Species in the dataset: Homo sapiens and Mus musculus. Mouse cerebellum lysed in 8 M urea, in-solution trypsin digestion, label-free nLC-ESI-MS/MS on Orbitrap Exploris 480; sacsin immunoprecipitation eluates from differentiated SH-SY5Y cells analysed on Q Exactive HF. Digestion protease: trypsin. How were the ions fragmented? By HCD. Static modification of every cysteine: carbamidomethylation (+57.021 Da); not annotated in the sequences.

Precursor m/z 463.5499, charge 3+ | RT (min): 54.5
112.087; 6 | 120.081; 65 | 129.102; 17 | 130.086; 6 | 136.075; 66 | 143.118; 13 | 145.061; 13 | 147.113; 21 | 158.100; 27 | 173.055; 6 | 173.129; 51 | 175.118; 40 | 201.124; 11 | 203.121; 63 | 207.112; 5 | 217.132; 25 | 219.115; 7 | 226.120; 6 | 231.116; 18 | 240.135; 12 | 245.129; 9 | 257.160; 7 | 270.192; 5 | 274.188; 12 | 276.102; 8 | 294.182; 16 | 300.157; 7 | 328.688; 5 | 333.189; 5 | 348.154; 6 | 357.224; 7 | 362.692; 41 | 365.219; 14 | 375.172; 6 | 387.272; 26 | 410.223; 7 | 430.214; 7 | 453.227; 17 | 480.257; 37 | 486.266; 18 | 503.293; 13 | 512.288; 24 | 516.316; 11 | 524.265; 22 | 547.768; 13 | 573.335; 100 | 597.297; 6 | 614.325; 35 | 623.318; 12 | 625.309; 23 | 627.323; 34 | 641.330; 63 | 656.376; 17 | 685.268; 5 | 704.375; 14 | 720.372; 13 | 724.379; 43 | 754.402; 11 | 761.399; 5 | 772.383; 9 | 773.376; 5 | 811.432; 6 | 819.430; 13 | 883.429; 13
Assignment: MVSGMYM[Oxidation]GELVR
Assignment confidence: 0.75
Next best: MVSGM[Oxidation]YMGELVR (confidence 0.20)
Source protein: Hexokinase-1 (Hk1, P17710) | Taxon: Mus musculus | Measured neutral mass: 1387.628 Da
Marked peaks for the leading candidate: [(112.087, "Imm-R-NH3"), (136.075, "Imm-Y"), (175.118, "y1"), (203.121, "a2"), (231.116, "b2"), (257.160, "y2-NH3"), (274.188, "y2"), (276.102, "SGM internal"), (300.157, "GEL internal"), (375.172, "b4"), (387.272, "y3"), (516.316, "y4"), (573.335, "y5"), (656.376, "y6-CH4SO"), (720.372, "y6"), (883.429, "y7")]
Looks chimeric with: RISEQFTAMFR, 3+, precursor 462.57. Ions: b2 270.192, b3 357.224, y3 453.227, b4 486.266, y4 524.265, b5 614.325, y5 625.309, b6 761.399, y6 772.383